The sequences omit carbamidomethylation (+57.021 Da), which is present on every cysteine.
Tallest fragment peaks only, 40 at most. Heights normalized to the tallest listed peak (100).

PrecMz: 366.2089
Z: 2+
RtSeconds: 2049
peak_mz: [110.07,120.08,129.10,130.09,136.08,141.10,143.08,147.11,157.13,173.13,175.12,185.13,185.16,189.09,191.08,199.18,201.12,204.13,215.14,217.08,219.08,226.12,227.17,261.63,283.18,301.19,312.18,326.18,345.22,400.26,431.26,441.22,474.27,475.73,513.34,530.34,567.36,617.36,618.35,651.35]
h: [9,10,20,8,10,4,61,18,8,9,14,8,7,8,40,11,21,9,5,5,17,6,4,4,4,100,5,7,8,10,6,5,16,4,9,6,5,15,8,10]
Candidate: SMLVPGK
ID confidence: 99%
Modified residues: none
Elemental formula: C32H58N8O9S
Mass error: -2.0 ppm
Explained intensity: 44%
Cleavages seen: 5 of 6
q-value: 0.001
Protein match: Vacuolar protein sorting-associated protein 29 (AXG93_1617s1060, A0A176W8D3)
Protein positions: 25-31
Taxon: Marchantia polymorpha
Measured neutral mass: 730.403 Da
Order taken from the database: S1-M2
Peak labels: 147.11 y1+, 204.13 y2+, 301.19 y3+, 400.26 y4+, 513.34 y5+, 219.08 b2+, 129.10 y1-H2O+, 130.09 y1-NH3+, 283.18 y3-H2O+, 191.08 a2+

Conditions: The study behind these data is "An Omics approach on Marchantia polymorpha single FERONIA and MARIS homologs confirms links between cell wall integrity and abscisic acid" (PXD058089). Species sampled: Marchantia polymorpha. Experimental condition: run type: fraction series; material: thallus with rhizoids; pooled conditions: Tak-1, Tak-2, Mpfer-1, Mpmri-1; extract: strong cation exchange fractionation; fraction: SCX fraction 7. The protein sample was treated with trypsin for digestion. Which instrument and fragmentation? Q Exactive Plus and HCD.